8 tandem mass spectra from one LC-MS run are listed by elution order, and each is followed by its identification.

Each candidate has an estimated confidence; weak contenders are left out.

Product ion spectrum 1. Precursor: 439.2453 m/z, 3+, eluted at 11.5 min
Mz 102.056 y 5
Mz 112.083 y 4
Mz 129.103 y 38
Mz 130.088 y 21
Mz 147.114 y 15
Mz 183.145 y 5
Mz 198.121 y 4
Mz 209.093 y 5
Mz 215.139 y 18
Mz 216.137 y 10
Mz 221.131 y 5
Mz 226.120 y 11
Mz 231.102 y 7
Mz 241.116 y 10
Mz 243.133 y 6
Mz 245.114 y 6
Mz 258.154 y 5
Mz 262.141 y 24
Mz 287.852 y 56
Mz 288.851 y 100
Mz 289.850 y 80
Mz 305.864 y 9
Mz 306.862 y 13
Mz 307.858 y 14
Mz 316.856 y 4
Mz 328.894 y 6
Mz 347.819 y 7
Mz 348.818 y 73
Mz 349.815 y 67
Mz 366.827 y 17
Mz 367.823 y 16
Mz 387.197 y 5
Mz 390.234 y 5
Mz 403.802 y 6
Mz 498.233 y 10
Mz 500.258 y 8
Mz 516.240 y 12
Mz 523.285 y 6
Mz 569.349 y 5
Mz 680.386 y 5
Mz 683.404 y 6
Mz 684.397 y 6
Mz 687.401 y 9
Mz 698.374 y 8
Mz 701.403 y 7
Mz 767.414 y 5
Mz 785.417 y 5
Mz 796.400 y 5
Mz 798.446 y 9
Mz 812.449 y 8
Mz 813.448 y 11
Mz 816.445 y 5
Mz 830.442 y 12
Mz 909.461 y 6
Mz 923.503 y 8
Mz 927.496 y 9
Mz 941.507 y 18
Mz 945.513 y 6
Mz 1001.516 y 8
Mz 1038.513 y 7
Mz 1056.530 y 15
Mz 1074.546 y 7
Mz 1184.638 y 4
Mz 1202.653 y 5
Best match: IEETRPLSKDK, high
Precursor mass error: -0.2 ppm
Peaks accounted for:
- 102.06: imm E
- 129.10: y1-H2O
- 130.09: y1-NH3
- 147.11: y1
- 215.14: a2
- 243.13: b2
- 245.11: y2-NH3
- 262.14: y2
- 390.23: y3
- 687.40: y6
- 909.46: b8-NH3
- 1184.64: y10-H2O
- 1202.65: y10

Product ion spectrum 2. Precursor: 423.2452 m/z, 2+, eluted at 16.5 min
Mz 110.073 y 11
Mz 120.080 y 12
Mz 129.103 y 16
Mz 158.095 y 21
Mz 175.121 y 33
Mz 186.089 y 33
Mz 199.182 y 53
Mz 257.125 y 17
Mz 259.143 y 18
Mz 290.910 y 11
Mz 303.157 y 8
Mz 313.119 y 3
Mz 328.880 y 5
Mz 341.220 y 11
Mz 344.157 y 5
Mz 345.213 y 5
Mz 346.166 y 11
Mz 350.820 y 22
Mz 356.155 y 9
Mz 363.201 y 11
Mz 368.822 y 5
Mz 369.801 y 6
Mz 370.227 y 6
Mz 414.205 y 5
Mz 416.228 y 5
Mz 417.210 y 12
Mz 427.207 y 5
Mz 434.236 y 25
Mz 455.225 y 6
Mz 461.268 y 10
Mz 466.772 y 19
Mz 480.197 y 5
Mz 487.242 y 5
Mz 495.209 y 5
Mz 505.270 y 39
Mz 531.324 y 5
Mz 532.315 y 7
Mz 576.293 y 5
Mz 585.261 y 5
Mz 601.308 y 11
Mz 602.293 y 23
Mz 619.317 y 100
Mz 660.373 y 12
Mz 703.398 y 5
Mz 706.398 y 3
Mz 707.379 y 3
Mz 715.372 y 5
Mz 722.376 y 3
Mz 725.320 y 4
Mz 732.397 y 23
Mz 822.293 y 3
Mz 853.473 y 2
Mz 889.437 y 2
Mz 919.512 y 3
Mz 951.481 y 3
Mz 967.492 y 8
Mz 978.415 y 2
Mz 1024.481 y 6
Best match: LLNAASTR, very high
Precursor mass error: -1.0 ppm
Peaks accounted for:
- 158.10: y1-NH3
- 175.12: y1
- 186.09: int(NA)
- 199.18: a2
- 257.13: int(NAA)
- 259.14: y2-NH3
- 341.22: b3
- 344.16: int(NAAS)
- 346.17: y3-NH3
- 363.20: y3
- 416.23: y4-H2O
- 417.21: y4-NH3
- 434.24: y4
- 505.27: y5
- 601.31: y6-H2O
- 602.29: y6-NH3
- 619.32: y6
- 715.37: y7-NH3
- 732.40: y7

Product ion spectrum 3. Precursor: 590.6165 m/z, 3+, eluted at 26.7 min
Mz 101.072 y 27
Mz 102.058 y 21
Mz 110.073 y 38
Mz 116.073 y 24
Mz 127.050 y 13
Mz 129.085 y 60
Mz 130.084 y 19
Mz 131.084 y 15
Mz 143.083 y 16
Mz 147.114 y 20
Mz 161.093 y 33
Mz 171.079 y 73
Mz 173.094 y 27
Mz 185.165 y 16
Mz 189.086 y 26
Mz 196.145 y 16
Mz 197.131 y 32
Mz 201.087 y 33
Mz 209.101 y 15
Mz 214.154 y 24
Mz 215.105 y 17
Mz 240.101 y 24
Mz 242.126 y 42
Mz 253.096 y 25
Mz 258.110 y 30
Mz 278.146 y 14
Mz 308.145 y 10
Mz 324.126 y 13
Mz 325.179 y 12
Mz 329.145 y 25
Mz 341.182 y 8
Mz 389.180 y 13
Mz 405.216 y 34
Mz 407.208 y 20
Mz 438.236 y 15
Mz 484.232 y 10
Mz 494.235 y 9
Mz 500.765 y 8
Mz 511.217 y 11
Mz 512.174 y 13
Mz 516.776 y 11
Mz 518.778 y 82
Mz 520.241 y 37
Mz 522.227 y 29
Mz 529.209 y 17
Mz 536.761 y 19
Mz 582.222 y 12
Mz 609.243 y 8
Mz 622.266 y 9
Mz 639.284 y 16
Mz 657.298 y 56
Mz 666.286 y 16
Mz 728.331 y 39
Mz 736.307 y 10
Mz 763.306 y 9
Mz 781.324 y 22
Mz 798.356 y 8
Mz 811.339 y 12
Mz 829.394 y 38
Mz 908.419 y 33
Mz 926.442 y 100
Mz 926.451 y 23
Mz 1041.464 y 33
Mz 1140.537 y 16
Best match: TSAEQIVDPTAHDSGNK, very high
Precursor mass error: +2.8 ppm
Peaks accounted for:
- 101.07: imm Q
- 110.07: imm H
- 130.08: y1-NH3
- 131.08: y2++
- 147.11: y1
- 161.09: a2
- 171.08: b2-H2O
- 173.09: int(TA)
- 189.09: b2
- 201.09: int(AE)
- 215.11: int(VD)
- 240.10: int(EQ-H2O)
- 253.10: int(HD)
- 258.11: int(EQ)
- 329.15: y6++
- 405.22: y4
- 407.21: int(PTAH)
- 520.24: y5
- 639.28: y6-H2O
- 657.30: y6
- 728.33: y7
- 829.39: y8
- 908.42: y9-H2O
- 926.44: y9
- 1041.46: y10
- 1140.54: y11

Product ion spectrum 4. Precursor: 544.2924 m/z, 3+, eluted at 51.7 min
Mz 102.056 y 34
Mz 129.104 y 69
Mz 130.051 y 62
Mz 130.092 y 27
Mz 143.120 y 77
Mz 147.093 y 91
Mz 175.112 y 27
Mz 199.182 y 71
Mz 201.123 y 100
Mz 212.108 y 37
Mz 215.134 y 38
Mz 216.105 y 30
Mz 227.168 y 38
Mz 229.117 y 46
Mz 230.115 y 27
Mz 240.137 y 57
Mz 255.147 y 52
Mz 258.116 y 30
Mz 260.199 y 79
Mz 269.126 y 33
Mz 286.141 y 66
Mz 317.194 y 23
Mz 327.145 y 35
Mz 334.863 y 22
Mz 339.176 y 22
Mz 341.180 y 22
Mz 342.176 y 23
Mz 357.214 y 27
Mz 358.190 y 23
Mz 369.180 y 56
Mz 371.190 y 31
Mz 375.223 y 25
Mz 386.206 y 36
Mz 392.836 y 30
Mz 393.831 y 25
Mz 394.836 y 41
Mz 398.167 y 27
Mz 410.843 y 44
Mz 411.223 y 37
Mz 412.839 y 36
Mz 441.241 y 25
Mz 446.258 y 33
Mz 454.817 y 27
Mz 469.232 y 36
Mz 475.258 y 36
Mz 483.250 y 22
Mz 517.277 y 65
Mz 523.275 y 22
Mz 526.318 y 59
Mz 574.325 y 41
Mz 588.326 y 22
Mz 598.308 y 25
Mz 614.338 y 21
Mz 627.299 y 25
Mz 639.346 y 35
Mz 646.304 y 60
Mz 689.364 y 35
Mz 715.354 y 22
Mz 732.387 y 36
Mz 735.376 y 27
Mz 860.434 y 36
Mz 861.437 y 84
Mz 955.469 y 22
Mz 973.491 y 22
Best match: GLTQGTVIESGAAADIK, high
Precursor mass error: -1.2 ppm
Peaks accounted for:
- 102.06: imm E
- 143.12: a2
- 260.20: y2
- 357.21: y3-H2O
- 358.19: y8-NH3++
- 375.22: y3
- 446.26: y4
- 588.33: y6
- 639.35: b7-H2O
- 715.35: y8-NH3
- 732.39: y8
- 861.44: y9

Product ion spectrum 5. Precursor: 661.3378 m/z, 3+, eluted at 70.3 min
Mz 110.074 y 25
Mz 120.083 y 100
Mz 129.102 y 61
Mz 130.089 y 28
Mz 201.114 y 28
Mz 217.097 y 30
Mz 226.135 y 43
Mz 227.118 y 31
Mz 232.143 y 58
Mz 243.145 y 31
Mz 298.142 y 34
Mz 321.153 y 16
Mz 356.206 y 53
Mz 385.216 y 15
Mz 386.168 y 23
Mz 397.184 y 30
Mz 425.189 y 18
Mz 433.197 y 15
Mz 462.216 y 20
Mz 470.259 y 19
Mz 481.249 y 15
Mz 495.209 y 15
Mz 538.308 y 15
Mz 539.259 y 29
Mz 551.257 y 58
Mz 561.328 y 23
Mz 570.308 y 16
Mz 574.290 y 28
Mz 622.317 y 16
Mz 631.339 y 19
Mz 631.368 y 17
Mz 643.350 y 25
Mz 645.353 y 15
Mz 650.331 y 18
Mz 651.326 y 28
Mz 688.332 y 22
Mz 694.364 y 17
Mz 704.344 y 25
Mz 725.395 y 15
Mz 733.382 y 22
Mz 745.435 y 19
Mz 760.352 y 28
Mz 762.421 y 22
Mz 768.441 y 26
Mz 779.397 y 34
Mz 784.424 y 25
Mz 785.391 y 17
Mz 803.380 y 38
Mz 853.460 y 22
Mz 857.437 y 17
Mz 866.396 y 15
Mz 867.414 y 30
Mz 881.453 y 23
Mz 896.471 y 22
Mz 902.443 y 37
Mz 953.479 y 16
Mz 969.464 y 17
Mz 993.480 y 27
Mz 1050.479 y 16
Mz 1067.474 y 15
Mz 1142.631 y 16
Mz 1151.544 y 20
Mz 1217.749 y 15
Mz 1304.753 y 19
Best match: NKLIEIGFNSSEVGFDGR, high
Precursor mass error: +0.5 ppm
Peaks accounted for:
- 120.08: imm F
- 232.14: y2
- 243.15: b2
- 425.19: y8-NH3++
- 551.26: y5
- 650.33: y6
- 866.40: y8
- 867.41: b16-NH3++
- 1067.47: y10

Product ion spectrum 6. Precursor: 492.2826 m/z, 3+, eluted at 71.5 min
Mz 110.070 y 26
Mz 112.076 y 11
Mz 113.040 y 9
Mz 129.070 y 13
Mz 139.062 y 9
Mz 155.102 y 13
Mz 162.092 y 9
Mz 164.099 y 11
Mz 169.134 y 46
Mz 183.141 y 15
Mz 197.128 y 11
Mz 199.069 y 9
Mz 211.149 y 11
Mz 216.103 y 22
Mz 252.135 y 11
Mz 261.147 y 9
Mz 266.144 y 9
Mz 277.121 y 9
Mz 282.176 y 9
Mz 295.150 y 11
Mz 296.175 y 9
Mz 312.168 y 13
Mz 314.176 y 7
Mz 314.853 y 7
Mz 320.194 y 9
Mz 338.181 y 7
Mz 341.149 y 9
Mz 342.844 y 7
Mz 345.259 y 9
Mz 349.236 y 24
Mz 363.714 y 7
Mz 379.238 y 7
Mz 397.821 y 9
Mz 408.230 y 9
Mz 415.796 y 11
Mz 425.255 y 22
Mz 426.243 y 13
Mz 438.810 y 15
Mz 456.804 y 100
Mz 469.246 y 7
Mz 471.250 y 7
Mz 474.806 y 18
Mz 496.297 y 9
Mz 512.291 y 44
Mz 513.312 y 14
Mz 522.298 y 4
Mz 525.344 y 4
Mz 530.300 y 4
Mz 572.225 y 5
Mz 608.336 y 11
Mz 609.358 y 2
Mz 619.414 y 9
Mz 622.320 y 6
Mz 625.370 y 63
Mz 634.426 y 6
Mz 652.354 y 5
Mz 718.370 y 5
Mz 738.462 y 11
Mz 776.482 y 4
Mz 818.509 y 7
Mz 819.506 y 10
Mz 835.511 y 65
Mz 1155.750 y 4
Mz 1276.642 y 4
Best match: TNPVLDPLLSIHR, high
Precursor mass error: -3.0 ppm
Peaks accounted for:
- 110.07: imm H
- 199.07: b2-NH3
- 295.15: y2-NH3
- 338.18: int(SIH)
- 408.23: y3-NH3
- 425.26: y3
- 512.29: y4
- 608.34: y5-NH3
- 622.32: b6-H2O
- 625.37: y5
- 738.46: y6
- 835.51: y7

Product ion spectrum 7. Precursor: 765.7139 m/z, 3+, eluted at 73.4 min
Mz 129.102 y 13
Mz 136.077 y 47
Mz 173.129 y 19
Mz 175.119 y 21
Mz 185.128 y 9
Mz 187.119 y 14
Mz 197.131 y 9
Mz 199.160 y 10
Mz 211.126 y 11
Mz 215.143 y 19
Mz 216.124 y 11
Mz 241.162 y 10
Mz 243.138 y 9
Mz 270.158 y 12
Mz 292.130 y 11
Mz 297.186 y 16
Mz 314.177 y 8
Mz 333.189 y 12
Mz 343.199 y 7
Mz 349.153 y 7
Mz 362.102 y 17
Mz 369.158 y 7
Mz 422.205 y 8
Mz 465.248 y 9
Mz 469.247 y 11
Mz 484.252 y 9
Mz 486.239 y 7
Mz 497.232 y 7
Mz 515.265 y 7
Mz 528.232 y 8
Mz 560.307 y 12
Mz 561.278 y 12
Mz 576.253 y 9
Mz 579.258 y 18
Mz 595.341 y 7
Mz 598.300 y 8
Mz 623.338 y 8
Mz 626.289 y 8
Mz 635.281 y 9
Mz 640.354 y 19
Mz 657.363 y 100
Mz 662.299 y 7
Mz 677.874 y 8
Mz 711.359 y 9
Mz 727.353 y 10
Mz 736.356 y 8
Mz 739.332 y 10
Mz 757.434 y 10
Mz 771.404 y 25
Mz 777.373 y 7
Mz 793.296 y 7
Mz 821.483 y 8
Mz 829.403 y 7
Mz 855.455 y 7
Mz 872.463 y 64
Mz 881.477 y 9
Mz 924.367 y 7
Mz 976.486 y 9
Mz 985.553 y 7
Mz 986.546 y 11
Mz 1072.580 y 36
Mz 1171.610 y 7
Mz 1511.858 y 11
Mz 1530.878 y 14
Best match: LTMDDYQGVTVSLTNPGGIGTR, high
Precursor mass error: -0.6 ppm
Peaks accounted for:
- 136.08: imm Y
- 175.12: y1
- 197.13: b2-H2O
- 215.14: b2
- 292.13: int(YQ)
- 333.19: y3
- 349.15: int(YQG)
- 362.10: int(MDD)
- 560.31: y6
- 640.35: y7-NH3
- 657.36: y7
- 677.87: y14-NH3++
- 771.40: y8
- 872.46: y9
- 924.37: b8
- 985.55: y10
- 1072.58: y11

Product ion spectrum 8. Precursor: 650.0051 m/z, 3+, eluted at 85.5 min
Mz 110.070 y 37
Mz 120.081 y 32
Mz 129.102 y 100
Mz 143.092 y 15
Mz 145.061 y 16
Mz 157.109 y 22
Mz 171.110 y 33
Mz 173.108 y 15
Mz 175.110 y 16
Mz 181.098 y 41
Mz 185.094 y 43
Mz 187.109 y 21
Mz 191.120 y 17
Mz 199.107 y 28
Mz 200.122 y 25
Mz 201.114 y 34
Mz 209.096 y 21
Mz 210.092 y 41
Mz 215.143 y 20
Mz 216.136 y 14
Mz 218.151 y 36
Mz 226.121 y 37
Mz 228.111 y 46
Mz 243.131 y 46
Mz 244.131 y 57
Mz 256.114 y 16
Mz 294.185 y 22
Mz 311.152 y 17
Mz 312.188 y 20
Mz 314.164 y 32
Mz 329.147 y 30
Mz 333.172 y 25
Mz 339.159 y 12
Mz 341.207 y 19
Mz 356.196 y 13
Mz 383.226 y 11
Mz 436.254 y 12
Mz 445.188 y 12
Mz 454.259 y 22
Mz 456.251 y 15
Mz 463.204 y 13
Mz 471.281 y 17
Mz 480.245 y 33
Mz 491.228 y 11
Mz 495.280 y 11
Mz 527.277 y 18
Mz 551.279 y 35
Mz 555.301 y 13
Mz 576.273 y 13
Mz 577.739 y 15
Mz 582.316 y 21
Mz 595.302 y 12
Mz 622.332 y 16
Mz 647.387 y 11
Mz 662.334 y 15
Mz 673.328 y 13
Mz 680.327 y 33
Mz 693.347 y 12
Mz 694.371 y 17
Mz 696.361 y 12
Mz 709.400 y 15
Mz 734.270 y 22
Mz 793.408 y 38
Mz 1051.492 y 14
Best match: GSTTPTLAAQNILEAFDKA, high
Precursor mass error: -0.7 ppm
Peaks accounted for:
- 120.08: imm F
- 145.06: b2
- 218.15: y2
- 329.15: b4-H2O
- 333.17: y3
- 480.25: y4
- 551.28: y5
- 680.33: y6
- 793.41: y7

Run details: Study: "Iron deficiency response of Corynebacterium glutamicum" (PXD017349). Sample origin: Corynebacterium glutamicum ATCC 13032. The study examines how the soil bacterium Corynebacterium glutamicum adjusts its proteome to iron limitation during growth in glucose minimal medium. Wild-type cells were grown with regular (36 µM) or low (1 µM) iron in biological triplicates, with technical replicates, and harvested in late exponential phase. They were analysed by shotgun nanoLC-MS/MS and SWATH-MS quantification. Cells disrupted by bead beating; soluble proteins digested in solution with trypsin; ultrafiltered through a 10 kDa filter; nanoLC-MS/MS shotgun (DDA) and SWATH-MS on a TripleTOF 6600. Experimental condition: strain: ATCC 13032; genotype: wild type; material: cells; medium: glucose minimal medium; time: late exponential phase; treatment: regular iron; dose: 36 µM iron. Digested with trypsin. The mass spectrometer was TripleTOF 6600.